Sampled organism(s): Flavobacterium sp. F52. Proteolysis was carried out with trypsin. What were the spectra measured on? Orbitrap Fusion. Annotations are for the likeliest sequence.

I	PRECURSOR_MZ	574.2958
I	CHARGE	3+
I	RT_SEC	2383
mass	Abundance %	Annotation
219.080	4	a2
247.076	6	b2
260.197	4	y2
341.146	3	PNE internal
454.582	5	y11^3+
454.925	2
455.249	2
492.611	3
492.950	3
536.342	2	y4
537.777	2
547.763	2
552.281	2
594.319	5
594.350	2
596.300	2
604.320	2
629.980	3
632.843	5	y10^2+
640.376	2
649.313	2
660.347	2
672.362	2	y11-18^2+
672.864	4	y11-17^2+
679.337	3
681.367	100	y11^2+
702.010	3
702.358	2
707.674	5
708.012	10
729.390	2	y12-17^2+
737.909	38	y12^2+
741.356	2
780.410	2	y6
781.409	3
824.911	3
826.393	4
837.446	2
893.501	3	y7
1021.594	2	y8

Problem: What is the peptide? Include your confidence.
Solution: DMIPNEKLEDYILK
ID confidence: 99%